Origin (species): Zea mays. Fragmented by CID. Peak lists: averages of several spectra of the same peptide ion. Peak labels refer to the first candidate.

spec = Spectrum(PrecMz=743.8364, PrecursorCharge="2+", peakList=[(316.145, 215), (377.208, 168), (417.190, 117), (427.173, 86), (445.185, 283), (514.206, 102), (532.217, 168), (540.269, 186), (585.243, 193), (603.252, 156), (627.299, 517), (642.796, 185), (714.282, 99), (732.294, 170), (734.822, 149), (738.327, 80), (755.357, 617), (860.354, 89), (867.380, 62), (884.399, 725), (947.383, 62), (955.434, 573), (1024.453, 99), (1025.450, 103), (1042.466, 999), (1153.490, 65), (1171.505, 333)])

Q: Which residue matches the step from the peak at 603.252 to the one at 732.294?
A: The gap is 129.042, which matches glutamate (E), residue mass 129.043.

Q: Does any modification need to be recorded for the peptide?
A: Nope.

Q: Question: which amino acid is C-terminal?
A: R, that is, arginine.

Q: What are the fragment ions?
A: y3 +TTR at 377.208; y4 +Y at 540.269; y5 +S at 627.299; y6 +Q at 755.357; y7 +E at 884.399; y8 +A at 955.434; y9 +S at 1042.466; y10 +E at 1171.505; y11++ +L at 642.796; b3 +SDL at 316.145; b4 +E at 445.185; b5 +S at 532.217; b6 +A at 603.252; b7 +E at 732.294; b8 +Q at 860.354; b9 +S at 947.383; y6-NH3 at 738.327; y7-NH3 at 867.380; y9-H2O at 1024.453; y10-H2O at 1153.490; b4-H2O at 427.173; b5-H2O at 514.206; b6-H2O at 585.243; b7-H2O at 714.282; a4 at 417.190; precursor-H2O++ at 734.822; y9-H2O isotope at 1025.450

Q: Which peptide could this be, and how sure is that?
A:
* SDLESAEQSYTTR (0.99)

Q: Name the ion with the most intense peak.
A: m/z 1042.466: y9, the last 9 residues (SAEQSYTTR), charge 1+.